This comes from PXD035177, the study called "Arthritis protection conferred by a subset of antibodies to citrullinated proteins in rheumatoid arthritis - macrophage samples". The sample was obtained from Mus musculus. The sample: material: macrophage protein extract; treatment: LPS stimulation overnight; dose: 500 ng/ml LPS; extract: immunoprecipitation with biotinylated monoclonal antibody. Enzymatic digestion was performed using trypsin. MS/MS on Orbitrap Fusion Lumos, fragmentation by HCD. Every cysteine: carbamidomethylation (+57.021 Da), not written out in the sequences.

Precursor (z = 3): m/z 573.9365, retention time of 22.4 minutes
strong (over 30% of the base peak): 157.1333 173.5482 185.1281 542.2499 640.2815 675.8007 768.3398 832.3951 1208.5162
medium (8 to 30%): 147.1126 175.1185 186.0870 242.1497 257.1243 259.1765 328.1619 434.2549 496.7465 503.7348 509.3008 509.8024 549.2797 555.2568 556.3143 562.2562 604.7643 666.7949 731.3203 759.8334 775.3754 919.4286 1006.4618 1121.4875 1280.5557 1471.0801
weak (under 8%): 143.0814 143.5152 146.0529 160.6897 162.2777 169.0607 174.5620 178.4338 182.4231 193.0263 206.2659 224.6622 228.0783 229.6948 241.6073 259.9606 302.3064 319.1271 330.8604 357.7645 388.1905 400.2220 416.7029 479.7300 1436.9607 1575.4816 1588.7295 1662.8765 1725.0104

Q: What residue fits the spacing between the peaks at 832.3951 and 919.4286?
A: The residue mass of serine (S) is 87.0320, which matches the gap of 87.0335.

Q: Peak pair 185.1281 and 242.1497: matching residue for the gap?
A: Here the gap is 57.0216, a match for glycine (G) with its residue mass of 57.0215.

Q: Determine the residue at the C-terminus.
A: R (arginine).

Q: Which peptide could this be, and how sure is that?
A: ALGQAASDSSGPEDMKR
Reliability: 0.99

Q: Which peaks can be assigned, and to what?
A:
m/z 143.0814: AA internal
m/z 157.1333: a2
m/z 175.1185: y1
m/z 185.1281: b2
m/z 186.0870: GQ internal
m/z 242.1497: b3
m/z 257.1243: GQA internal
m/z 328.1619: GQAA internal
m/z 388.1905: y6 2+
m/z 416.7029: y7 2+
m/z 434.2549: y3
m/z 503.7348: y9 2+
m/z 549.2797: y4
m/z 604.7643: y11 2+
m/z 640.2815: y12 2+
m/z 666.7949: y13-H2O 2+
m/z 675.8007: y13 2+
m/z 731.3203: y14-NH3 2+
m/z 759.8334: y15-NH3 2+
m/z 768.3398: y15 2+
m/z 775.3754: y6
m/z 832.3951: y7
m/z 919.4286: y8
m/z 1006.4618: y9
m/z 1121.4875: y10
m/z 1208.5162: y11

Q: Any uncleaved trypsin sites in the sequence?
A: 1 altogether: after K16.

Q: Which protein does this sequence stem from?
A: BOS complex subunit NOMO1 (Nomo1, Q6GQT9), residues 1188 to 1204.

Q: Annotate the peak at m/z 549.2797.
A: Ion y4 is the peak at m/z 549.2797: the last 4 residues (DMKR), charge 1+.

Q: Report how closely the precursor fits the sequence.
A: The expected m/z is 573.9371, making the error -1.0 ppm.